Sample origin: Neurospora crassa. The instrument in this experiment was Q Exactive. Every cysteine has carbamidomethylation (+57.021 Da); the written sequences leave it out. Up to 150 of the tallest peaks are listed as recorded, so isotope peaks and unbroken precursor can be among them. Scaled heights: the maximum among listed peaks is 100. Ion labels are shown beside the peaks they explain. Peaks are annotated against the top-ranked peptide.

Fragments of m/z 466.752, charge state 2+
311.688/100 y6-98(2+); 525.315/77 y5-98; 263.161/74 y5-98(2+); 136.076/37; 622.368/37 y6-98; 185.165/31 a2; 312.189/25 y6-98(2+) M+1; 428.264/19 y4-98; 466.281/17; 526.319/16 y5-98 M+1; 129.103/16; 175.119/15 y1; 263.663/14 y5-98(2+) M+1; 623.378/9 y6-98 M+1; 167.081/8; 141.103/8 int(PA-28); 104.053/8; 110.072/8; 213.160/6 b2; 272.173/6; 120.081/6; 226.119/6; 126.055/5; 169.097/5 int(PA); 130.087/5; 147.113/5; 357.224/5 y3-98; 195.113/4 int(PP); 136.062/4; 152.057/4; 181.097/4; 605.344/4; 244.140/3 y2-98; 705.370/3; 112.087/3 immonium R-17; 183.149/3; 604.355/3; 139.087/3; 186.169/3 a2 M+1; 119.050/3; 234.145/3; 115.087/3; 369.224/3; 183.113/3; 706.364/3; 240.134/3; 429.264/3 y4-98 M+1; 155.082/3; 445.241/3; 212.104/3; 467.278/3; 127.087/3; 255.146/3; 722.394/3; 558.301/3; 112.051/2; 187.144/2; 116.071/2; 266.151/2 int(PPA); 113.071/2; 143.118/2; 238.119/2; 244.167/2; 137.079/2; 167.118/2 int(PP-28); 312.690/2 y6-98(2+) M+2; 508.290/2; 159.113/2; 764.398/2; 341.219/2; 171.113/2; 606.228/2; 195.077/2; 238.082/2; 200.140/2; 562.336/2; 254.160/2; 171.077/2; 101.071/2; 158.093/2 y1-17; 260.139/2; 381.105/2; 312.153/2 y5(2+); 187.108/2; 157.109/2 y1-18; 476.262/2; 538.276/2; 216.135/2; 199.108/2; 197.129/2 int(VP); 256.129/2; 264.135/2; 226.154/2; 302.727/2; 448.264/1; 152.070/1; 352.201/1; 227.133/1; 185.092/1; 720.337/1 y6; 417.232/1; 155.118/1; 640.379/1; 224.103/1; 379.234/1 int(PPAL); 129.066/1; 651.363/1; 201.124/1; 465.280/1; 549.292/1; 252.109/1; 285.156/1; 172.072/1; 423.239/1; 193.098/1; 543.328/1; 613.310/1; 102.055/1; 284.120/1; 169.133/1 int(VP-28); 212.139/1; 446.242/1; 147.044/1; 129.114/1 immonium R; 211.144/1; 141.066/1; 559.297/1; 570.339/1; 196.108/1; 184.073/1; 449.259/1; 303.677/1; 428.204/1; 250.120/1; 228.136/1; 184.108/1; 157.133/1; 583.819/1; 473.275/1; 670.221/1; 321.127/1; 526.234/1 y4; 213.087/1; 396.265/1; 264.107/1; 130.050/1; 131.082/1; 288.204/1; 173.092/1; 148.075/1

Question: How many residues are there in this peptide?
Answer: A total of 8 residues.

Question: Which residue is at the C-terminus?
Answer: The residue is arginine (R).

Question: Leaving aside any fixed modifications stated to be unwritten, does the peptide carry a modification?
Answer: Yes. Present: phosphorylation on S7.

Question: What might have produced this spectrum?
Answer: LVPPALS[+79.9663]R
How sure: very strong
Other contenders: nothing close

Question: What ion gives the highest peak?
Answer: It is y6-98(2+) at m/z 311.688: the last 6 residues (PPALSR), charge 2+ after loss of phosphoric acid.